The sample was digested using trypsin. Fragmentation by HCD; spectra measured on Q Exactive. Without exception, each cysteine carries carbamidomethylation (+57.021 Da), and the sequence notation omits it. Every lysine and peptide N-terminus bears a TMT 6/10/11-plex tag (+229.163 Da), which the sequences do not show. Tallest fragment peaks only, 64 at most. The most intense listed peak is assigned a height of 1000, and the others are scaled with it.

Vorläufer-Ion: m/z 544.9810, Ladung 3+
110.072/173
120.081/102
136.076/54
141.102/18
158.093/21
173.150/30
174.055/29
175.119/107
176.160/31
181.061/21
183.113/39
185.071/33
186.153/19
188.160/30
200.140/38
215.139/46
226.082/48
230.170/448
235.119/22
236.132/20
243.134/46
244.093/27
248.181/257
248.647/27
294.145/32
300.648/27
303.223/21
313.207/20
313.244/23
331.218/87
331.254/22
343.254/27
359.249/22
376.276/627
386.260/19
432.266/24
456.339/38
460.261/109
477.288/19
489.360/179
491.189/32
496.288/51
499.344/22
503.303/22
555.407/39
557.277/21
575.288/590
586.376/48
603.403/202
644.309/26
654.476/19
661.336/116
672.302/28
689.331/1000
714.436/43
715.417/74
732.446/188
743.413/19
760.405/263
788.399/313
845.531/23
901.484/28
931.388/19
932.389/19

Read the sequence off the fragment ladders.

Precursor neutral mass is 1631.921 Da (m/z 544.9810, charge state 3+).

The y ions, taken from the C-terminus, build up from water plus a proton (19.018):
y1 376.276: +357.258 = K(+229.16)
y2 489.360: +113.084 = L/I
y3 603.403: +114.043 = N
y4 732.446: +129.043 = E
y5 845.531: +113.085 = L/I
Step from the final y ion to the whole peptide (MH+): 787.40 = a gap of unknown composition

From a start of one proton (1.007), the b ions read from the N-terminal end:
b1 331.218: +330.211 = T with the terminal +229.16
b2 460.261: +129.043 = E
b3 575.288: +115.027 = D
b4 689.331: +114.043 = N
b5 788.399: +99.068 = V
b6 901.484: +113.085 = L/I

The matched peptide reads TEDNVIENLK and has a calculated mass of 1631.914 Da. The mass differences alone cannot distinguish L from I.

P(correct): 0.99
Explained peaks: 215.139: int(IE-CO), 226.082: int(EN-H2O), 230.170: cleaved tag, 243.134: int(IE), 244.093: int(EN), 303.223: a1, 331.218: b1, 359.249: y1-NH3, 376.276: y1, 432.266: a2, 460.261: b2, 489.360: y2, 557.277: b3-H2O, 575.288: b3, 586.376: y3-NH3, 603.403: y3, 661.336: a4, 672.302: b4-NH3, 689.331: b4, 714.436: y4-H2O, 715.417: y4-NH3, 732.446: y4, 760.405: a5, 788.399: b5, 845.531: y5, 901.484: b6